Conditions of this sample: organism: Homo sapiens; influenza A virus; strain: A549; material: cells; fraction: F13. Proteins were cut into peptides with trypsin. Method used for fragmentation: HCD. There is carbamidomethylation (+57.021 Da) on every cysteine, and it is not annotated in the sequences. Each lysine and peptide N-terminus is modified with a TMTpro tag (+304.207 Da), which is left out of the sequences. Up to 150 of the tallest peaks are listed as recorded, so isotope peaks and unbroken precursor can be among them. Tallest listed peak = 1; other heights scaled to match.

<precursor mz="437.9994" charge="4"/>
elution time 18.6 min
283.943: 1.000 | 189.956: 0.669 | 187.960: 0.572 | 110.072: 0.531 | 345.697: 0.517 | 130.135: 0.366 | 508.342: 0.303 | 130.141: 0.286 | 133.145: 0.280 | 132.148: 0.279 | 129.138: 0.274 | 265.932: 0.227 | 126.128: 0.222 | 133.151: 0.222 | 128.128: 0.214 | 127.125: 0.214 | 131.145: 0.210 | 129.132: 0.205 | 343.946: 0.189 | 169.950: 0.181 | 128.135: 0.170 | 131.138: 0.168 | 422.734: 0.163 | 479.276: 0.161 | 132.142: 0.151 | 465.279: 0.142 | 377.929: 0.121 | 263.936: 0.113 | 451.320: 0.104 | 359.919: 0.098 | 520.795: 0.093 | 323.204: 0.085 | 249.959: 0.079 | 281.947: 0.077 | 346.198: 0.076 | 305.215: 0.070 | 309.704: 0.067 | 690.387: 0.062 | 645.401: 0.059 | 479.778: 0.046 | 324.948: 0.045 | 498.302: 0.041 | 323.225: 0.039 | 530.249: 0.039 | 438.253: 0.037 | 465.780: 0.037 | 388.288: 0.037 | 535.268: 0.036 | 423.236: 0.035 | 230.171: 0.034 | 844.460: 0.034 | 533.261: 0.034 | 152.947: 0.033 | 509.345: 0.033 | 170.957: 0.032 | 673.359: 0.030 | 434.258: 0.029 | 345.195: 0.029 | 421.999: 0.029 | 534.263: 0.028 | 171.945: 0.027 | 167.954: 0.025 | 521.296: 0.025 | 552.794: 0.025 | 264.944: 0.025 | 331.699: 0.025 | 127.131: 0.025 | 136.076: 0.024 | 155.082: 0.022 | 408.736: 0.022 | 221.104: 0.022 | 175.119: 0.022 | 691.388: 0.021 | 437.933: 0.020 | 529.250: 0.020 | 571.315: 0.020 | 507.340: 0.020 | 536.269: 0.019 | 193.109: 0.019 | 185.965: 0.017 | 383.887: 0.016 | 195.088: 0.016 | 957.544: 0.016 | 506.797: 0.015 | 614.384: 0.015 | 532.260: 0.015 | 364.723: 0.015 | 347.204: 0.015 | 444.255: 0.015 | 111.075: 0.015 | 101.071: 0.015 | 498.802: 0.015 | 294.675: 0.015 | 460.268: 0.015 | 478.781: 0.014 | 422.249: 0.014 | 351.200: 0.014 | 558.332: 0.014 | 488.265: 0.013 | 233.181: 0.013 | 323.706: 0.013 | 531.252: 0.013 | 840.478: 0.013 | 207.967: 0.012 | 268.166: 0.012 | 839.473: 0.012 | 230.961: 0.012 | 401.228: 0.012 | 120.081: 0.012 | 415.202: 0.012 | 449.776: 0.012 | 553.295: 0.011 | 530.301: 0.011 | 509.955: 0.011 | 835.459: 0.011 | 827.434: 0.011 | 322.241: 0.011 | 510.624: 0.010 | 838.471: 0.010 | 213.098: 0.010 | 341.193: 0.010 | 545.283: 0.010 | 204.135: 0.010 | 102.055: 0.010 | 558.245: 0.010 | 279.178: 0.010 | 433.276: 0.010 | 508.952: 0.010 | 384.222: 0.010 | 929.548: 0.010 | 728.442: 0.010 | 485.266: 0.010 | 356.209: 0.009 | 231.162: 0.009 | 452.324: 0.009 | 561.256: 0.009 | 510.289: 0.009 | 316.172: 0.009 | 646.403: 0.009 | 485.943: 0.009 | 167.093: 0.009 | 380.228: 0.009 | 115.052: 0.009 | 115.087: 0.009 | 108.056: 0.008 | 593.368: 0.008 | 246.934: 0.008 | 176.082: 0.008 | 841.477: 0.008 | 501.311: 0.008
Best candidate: RGGDPGLM[+15.9949]HGK [0.99]
Theoretical neutral mass: 1747.9649 Da | Precursor error: +2.1 ppm | Intensity explained: 54% | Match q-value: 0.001 | From protein: Retinol dehydrogenase 14 (RDH14, Q9HBH5) | Protein's organism: Homo sapiens | Neutral mass: 1747.968 Da | Order not fixed by the main ion series: G2-D4, P5-G6
Assigned peaks:
H immonium: 110.072
b(4)++: 345.697
reporter ion: 130.135
y(2): 508.342
reporter ion: 130.141
reporter ion: 133.145
reporter ion: 132.148
reporter ion: 129.138
reporter ion: 126.128
reporter ion: 133.151
reporter ion: 128.128
reporter ion: 127.125
reporter ion: 131.145
reporter ion: 129.132
reporter ion: 128.135
reporter ion: 131.138
b(6)++: 422.734
b(7)++: 479.276
reporter ion: 132.142
y(1): 451.320
y(3)++: 323.204
b(4)++ isotope: 346.198
whole tag: 305.215
b(4): 690.387
y(3): 645.401
b(7)++ isotope: 479.778
y(7)-CH4SO++: 498.302
b(6)++ isotope: 423.236
b(6): 844.460
y(2) isotope: 509.345
b(4)-NH3: 673.359
parent-CH4SO++++: 421.999
b(8)++: 552.794
reporter ion: 127.131
b(4) isotope: 691.388
b(7): 957.544
H immonium isotope: 111.075
y(7)-CH4SO++ isotope: 498.802
parent-CH4SO++++ isotope: 422.249
b(3)-NH3: 558.332
y(3)++ isotope: 323.706
int PGL: 268.166
int PGLM[+15.9949]: 415.202
b(8)++ isotope: 553.295
y(7)++: 530.301
b(6)-NH3: 827.434
b(3)-H2O++: 279.178
a(7): 929.548
y(4)-CH4SO: 728.442
b(1)++: 231.162
y(1) isotope: 452.324
y(3) isotope: 646.403
b(2)-NH3: 501.311